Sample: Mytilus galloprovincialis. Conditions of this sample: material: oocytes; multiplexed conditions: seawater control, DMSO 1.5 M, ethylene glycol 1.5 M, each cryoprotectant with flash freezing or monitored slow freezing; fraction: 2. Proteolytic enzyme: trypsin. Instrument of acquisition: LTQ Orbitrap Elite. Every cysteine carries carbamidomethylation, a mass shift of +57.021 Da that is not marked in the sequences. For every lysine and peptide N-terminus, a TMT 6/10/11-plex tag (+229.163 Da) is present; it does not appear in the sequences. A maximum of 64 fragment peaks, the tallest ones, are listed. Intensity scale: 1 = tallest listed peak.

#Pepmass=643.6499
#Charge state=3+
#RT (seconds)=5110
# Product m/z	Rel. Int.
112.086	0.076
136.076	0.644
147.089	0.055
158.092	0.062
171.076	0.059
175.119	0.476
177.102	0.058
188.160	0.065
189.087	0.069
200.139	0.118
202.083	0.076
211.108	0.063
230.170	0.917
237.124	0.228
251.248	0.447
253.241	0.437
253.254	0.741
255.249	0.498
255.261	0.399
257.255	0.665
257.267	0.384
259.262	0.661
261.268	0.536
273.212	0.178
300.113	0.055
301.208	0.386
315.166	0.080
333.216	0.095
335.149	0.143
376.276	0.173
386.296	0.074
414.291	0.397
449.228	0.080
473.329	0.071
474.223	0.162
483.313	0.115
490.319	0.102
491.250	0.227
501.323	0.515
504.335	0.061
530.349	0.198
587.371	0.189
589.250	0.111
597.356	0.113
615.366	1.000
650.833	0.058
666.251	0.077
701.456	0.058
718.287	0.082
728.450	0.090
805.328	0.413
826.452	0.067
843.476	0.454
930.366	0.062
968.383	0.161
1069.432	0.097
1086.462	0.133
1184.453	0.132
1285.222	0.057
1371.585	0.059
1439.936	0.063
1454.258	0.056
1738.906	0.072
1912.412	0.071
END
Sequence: ALSNIDTYSEDCRR
Chance of being right: 98%
Error: +0.9 ppm | Bond coverage: 8 of 13 | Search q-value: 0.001 | Protein's organism: Mytilus galloprovincialis | Measured neutral mass: 1927.928 Da
Fragment ions:
- 615.366: b4
- 230.170: whole tag
- 136.076: immonium Y
- 501.323: b3
- 175.119: y1
- 843.476: b6
- 805.328: y6-NH3
- 414.291: b2
- 301.208: b1
- 491.250: y3
- 587.371: a4
- 273.212: a1
- 474.223: y3-NH3
- 968.383: y7-NH3
- 1086.462: y8
- 1184.453: y9-NH3
- 483.313: b3-H2O
- 597.356: b4-H2O
- 589.250: y4-NH3
- 1069.432: y8-NH3
- 728.450: b5
- 718.287: y5-NH3
- 315.166: int. LSN
- 202.083: int. SN
- 112.086: immonium R-NH3
- 386.296: a2
- 473.329: a3
- 826.452: b6-NH3
- 158.092: y1-NH3